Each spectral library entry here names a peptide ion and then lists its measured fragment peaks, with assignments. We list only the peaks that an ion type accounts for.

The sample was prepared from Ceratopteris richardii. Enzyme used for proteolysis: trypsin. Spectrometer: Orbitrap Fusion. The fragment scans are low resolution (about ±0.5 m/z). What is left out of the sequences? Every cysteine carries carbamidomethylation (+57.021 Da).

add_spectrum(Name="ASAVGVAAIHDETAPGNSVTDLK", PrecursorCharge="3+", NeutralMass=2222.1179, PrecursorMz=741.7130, mass=[501.4, 602.9, 611.8, 627.2, 638.5, 647.7, 662.2, 724.4, 825.2, 833.6, 834.8, 870.2, 930.6, 931.5, 948.2, 997.8, 1001.6, 1039.0, 1293.7, 1294.7], int=[223, 290, 428, 283, 628, 261, 158, 445, 153, 174, 228, 434, 885, 621, 1000, 123, 248, 168, 386, 223], ion=["y10 2+", "b13-H2O 2+", "b13 2+", "b8", "b14-H2O 2+", "b14 2+", "y6", "b16 2+", "b18 2+", "y8", "y16 2+", "y17 2+", "y9", "y9 M+1", "y19 2+", "y20 2+", "y10", "b22 2+", "b14", "b14 M+1"])
Estimated probability: 0.99

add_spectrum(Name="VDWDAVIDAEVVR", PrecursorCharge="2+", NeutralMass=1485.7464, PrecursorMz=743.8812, mass=[502.3, 559.3, 573.5, 587.2, 637.0, 688.3, 735.2, 799.4, 801.7, 971.7], int=[165, 136, 245, 133, 456, 258, 1000, 124, 800, 176], ion=["y4", "a5", "y5", "b5", "y11 2+", "y6", "parent-H2O 2+", "b7", "y7", "y9"])
Estimated probability: 0.99

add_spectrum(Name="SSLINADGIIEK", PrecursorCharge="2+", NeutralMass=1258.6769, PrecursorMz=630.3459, mass=[270.1, 276.1, 288.1, 389.2, 401.2, 559.5, 621.0, 674.4, 701.4, 702.5, 745.5, 859.4, 860.5, 871.5, 972.6, 984.5], int=[149, 102, 106, 130, 140, 110, 1000, 242, 671, 149, 190, 755, 316, 122, 226, 255], ion=["b3-H2O", "y2", "b3", "y3", "b4", "y5", "parent-H2O 2+", "y6", "b7", "b7 M+1", "y7", "y8", "y8 M+1", "b9", "y9", "b10"])
Estimated probability: 0.99

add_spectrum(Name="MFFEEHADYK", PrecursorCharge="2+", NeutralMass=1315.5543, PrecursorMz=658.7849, mass=[251.1, 279.1, 310.2, 425.1, 496.2, 519.9, 555.4, 593.3, 649.6, 762.3, 891.4, 892.4, 1007.4, 1008.4, 1038.5, 1039.6, 1170.5, 1185.6], int=[209, 113, 361, 50, 73, 183, 105, 115, 341, 135, 151, 174, 1000, 413, 377, 164, 117, 43], ion=["a2", "b2", "y2", "y3", "y4", "y8 2+", "b4", "y9 2+", "parent-H2O 2+", "y6", "y7", "b7", "b8", "b8 M+1", "y8", "y8 M+1", "b9", "y9"])
Estimated probability: 0.99